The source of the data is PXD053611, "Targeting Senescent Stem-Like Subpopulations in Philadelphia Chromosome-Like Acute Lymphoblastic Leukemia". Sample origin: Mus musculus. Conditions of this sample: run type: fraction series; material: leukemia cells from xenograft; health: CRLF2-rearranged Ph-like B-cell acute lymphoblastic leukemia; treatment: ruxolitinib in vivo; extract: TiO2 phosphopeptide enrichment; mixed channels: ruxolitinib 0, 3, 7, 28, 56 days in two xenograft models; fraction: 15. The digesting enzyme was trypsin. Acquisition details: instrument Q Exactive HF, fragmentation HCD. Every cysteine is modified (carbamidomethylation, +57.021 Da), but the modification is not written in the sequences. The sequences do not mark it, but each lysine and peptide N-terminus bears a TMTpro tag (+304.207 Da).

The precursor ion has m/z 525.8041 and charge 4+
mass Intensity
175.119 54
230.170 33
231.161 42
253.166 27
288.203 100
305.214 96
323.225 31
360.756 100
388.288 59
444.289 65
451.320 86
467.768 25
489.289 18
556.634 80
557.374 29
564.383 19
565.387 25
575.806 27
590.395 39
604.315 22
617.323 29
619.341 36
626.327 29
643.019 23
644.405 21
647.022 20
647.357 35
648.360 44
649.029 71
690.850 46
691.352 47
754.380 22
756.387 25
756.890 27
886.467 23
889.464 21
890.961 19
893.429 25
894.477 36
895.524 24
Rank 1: RLSSGEDTTELRK
Chance of being right: 0.99
Mods: only the fixed ones; Chemical formula: C76[13C]14H156N22[15N]4O30; Precursor mass error: +2.0 ppm; Bonds covered: 7 of 12; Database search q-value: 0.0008; Taxon: Mus musculus; Order taken from the database: L2-G5, D7-T8, L11-R12
Explained peaks: 231.161 -> b1^2 | 305.214 -> cleaved tag | 360.756 -> y3^2 | 451.320 -> y1 | 467.768 -> b6^2 | 557.374 -> b2-NH3 | 575.806 -> b8^2 | 590.395 -> y2-NH3 | 617.323 -> b9-H2O^2 | 626.327 -> b9^2 | 644.405 -> b3-NH3 | 648.360 -> y8^2 | 690.850 -> b10^2 | 691.352 -> b10^2 isotope